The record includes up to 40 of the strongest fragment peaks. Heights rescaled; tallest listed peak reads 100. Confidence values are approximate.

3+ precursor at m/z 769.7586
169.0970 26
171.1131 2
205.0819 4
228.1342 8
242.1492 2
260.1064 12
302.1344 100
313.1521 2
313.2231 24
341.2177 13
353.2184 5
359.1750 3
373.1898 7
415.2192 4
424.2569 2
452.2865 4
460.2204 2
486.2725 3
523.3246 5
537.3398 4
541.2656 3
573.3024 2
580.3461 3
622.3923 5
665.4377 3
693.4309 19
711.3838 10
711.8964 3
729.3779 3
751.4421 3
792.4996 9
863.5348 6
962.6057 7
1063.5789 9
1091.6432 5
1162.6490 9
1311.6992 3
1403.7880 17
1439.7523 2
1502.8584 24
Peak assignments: 205.08 [y2 +AD]; 302.13 [y3 +P]; 415.22 [y4 +I]; 171.11 [b2 +LG]; 228.13 [b3 +G]; 341.22 [b4 +I]; 537.34 [b6 +PV]; 693.43 [b8 +GV]; 792.50 [b9 +V]; 863.53 [b10 +A]; 962.61 [b11 +V]; 1091.64 [b12 +E]; 1403.79 [b15-H2O]; 1502.86 [b16-H2O]; 313.22 [a4]; 665.44 [a8]; 169.10 [internal-PA]; 242.15 [internal-QI]; 260.11 [internal-MQ]; 353.22 [internal-PVGV]; 359.18 [internal-VMQ]; 373.19 [internal-MQI]; 452.29 [internal-QIIP]; 460.22 [internal-QTVM]; 486.27 [internal-MQII]; 523.32 [internal-PVGVVA]
Putative IDs:
- LGGIPVGVVAVETQTVMQIIPAD	0.99
PTMs: none; Chemical formula: C103H175N25O32S; Mass error: -0.7 ppm; Order not fixed by the main ion series: L1-G2, P5-V6, G7-V8, T13-I19, A22-D23

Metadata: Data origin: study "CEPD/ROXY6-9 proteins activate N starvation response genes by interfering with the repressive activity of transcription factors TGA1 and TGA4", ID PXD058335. Taxonomy: Arabidopsis thaliana. Sample conditions: strain: Col-0; material: root; treatment: biotin 150 µM, 1 h; extract: streptavidin pull-down of biotinylated proteins. The sample was digested using trypsin. Mass spectrometer used: Q Exactive HF. Peaks come from MaxQuant's processed lists, in which most multiply charged fragments are given as 1+.